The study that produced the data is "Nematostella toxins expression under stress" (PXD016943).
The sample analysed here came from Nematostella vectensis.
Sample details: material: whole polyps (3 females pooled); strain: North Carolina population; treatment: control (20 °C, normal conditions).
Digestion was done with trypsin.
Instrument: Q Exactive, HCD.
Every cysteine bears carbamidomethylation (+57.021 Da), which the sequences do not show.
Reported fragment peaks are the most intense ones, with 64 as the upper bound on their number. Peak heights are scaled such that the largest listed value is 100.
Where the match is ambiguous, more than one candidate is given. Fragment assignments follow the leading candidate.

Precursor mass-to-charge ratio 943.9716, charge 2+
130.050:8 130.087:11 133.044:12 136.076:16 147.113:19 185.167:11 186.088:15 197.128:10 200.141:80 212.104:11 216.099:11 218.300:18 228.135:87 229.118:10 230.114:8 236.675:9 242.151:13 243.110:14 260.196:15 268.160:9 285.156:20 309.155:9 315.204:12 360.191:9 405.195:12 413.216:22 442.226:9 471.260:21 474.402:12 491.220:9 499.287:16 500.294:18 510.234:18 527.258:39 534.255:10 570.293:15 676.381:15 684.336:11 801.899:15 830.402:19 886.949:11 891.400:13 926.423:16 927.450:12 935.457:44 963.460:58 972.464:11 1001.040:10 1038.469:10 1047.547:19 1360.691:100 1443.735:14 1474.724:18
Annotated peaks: y1 147.113, y2 260.196, y5 676.381, y8 1047.547, y11 1360.691, y12 1474.724, y13(2+) 801.899, y14(2+) 830.402, y15(2+) 886.949, b2 228.135, b3 285.156, b4 413.216, b5 527.258, b12(2+) 684.336, y1-NH3 130.087, b5-NH3 510.234, a2 200.141, parent-NH3(2+) 935.457, GQ internal 186.088, NP internal 212.104, QN internal 243.110
First choice: NLGQNPTDEEIREMIK
Match probability: 0.99
Competing matches: none
Calculated monoisotopic mass: 1885.9204 Da; Mass error: +4.4 ppm; Protein match: EF-hand domain-containing protein (NEMVEDRAFT_v1g216465, A7SRU7); Position in protein: 39-54; Protein's organism: Nematostella vectensis; Precursor neutral mass: 1885.929 Da; Order not shown by the fragments: P6-D8, E9-I11, E13-M14